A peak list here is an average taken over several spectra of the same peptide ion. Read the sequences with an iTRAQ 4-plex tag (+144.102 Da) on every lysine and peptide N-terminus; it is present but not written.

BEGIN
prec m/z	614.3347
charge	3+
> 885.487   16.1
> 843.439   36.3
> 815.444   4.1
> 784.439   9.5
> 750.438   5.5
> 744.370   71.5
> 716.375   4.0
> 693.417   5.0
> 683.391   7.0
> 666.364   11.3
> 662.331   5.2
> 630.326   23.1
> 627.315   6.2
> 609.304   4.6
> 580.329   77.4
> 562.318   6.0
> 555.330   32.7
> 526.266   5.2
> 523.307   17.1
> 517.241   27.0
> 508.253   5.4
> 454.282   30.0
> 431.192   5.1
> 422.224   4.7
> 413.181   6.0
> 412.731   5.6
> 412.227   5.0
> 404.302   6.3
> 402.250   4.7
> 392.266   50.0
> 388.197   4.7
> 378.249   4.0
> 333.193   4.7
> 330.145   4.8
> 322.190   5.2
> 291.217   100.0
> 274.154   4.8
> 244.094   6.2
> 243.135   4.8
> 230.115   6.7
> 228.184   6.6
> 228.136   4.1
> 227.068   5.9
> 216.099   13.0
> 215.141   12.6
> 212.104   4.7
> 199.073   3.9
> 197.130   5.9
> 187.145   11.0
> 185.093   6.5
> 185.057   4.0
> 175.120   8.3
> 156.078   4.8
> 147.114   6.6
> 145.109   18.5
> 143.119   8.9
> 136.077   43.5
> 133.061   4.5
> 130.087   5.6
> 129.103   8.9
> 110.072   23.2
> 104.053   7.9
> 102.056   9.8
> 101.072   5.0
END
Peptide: ENELNVITTQTYK
Assignment confidence: firm, 99%
Mods: only the fixed ones; Intensity explained: 61%; Cleavages seen: 12 of 12
Peak annotations:
m/z 101.07: immonium Q
m/z 102.06: immonium E
m/z 136.08: immonium Y
m/z 145.11: cleaved tag
m/z 187.15: IT-CO internal
m/z 197.13: IT-H2O internal
m/z 212.10: TQ-H2O internal
m/z 215.14: IT internal
m/z 216.10: NE-CO internal
m/z 228.14: LN internal
m/z 230.12: TQ internal
m/z 243.14: EL internal
m/z 244.09: NE internal
m/z 274.15: b1
m/z 291.22: y1
m/z 333.19: y4-H2O^2
m/z 388.20: b2
m/z 454.28: y2
m/z 517.24: b3
m/z 555.33: y3
m/z 630.33: b4
m/z 666.36: y4-NH3
m/z 683.39: y4
m/z 716.38: a5
m/z 744.37: b5
m/z 784.44: y5
m/z 815.44: a6
m/z 843.44: b6
m/z 885.49: y6

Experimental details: Species sampled: Plasmodium falciparum. The technique used to fragment the peptides was HCD.